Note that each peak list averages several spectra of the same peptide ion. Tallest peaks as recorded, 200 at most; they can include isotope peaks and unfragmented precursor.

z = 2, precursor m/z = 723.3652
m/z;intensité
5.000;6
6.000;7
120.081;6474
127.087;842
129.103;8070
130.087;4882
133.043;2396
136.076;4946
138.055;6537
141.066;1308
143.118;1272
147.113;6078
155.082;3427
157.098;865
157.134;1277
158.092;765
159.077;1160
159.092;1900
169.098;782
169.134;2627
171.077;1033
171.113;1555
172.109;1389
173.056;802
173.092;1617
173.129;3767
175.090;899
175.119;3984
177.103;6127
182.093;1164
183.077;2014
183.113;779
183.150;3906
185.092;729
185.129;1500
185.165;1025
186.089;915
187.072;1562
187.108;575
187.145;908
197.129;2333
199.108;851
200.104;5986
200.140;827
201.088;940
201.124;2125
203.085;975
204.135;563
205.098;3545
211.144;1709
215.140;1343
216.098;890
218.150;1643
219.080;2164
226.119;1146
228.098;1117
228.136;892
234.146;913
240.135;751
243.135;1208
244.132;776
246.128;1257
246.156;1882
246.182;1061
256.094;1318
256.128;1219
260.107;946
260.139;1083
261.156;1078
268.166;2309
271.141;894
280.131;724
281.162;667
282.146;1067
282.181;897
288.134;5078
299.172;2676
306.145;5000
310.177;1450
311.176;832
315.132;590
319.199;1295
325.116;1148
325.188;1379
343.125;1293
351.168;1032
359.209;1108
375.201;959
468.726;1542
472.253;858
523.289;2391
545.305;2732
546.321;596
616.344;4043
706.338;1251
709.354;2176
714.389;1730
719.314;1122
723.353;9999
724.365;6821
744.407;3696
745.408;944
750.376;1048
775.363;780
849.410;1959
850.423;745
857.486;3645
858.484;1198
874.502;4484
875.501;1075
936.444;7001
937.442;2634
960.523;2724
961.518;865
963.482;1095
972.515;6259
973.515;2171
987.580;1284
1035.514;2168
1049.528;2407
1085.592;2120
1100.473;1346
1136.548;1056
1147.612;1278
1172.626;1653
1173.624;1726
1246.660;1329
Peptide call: N[Deamidated]GTSLDLQAGLEAR
Match confidence: near certain
Lower-ranked matches: none in contention
PTMs: deamidation on N1
Theoretical neutral mass: 1444.7158 Da
Intensity explained: 16%
Bond coverage: 11 of 13
Protein's organism: Escherichia coli
Order taken from the database: N1-G2, G10-L11
Annotation: 158.092: y1-NH3, 173.056: b2, 175.119: y1, 246.156: y2, 256.094: b3-H2O, 343.125: b4-H2O, 375.201: y3, 545.305: y5, 616.344: y6, 744.407: y7, 745.408: y7 M+1, 857.486: y8, 858.484: y8 M+1, 972.515: y9, 973.515: y9 M+1, 1085.592: y10, 1172.626: y11, 1173.624: y11 M+1

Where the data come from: organism=Escherichia coli. Peptide fragmentation: HCD.